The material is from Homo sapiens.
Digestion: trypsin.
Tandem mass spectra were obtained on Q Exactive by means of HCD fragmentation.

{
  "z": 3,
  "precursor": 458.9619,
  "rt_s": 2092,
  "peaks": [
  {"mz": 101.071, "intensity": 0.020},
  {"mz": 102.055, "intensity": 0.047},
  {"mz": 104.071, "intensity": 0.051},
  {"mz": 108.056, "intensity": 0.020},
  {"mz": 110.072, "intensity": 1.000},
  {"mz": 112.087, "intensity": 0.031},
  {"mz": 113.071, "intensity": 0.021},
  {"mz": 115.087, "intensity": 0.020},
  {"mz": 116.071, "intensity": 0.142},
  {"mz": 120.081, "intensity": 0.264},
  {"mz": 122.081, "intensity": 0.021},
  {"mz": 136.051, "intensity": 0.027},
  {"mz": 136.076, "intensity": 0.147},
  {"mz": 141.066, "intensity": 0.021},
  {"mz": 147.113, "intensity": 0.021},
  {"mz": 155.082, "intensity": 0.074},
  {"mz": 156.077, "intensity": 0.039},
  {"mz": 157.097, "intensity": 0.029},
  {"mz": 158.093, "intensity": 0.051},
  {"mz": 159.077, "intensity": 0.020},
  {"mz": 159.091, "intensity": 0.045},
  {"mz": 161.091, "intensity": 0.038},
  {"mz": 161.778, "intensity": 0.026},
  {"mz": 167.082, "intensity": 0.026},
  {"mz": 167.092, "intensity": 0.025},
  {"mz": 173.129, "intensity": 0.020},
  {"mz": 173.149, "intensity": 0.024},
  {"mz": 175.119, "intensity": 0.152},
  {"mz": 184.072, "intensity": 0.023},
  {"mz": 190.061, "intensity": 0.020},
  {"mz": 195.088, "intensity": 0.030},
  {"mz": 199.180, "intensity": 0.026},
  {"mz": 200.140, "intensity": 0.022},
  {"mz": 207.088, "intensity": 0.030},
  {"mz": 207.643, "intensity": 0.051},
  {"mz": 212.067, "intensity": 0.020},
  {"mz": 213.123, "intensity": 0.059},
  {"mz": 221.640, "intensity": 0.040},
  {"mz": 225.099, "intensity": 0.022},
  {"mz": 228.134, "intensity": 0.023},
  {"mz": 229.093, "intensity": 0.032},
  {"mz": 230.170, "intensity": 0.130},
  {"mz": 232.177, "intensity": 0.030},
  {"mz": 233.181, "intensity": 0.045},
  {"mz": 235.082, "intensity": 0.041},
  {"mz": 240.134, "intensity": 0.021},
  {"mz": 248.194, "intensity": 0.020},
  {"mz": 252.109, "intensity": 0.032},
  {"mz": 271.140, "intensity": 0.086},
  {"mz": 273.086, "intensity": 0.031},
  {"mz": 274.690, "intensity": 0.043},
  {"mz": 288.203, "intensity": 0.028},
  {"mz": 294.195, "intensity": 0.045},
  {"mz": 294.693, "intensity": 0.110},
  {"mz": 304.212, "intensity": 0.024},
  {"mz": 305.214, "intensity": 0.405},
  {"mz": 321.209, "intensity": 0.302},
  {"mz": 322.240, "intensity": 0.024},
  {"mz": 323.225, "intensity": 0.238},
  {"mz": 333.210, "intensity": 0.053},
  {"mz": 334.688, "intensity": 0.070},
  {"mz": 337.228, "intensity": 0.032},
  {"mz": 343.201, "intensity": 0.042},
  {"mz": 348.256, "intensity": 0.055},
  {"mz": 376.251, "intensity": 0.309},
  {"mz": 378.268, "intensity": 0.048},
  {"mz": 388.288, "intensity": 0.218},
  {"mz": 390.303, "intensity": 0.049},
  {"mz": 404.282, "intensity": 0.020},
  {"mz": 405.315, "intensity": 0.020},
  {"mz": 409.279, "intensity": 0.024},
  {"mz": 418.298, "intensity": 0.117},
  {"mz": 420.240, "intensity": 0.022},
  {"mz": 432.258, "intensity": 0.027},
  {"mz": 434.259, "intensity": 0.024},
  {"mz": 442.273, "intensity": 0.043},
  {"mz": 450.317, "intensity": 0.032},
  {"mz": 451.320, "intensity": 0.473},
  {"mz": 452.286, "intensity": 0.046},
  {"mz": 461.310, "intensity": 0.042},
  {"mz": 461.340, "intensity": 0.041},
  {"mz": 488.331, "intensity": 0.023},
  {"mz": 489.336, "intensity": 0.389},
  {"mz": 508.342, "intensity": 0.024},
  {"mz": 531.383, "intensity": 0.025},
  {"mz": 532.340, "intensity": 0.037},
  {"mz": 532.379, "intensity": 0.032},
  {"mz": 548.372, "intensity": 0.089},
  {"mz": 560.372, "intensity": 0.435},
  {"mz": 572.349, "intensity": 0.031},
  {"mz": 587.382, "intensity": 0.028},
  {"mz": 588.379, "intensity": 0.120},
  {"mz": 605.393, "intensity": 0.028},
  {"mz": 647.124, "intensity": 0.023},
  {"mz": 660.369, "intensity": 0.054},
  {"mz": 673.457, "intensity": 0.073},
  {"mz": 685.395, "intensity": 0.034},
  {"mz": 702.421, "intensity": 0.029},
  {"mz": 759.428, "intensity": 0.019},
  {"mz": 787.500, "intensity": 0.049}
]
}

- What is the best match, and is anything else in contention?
  [+304.2071]-ALAINHK[+304.2071]
Reliability: 98%
Alternative assignments: -

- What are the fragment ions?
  {"y1+": 451.320, "y2+": 588.379, "y2++": 294.693, "y3+": 702.421, "b1+": 376.251, "b2+": 489.336, "b3+": 560.372, "b4+": 673.457, "b5+": 787.500, "y3-NH3+": 685.395, "y3-NH3++": 343.201, "a1+": 348.256, "a2+": 461.340, "a3+": 532.379, "int. IN-CO": 200.140, "int. IN": 228.134, "int. NH": 252.109, "Imm-H": 110.072, "cleaved tag": 305.214}

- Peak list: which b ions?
  b1, b2, b3, b4 and b5.

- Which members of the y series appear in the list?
  y1, y2 and y3.

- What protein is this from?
  CTP synthase 1 (CTPS1, P17812), residues 325 to 331 (not unique: other genes encoding it, 1).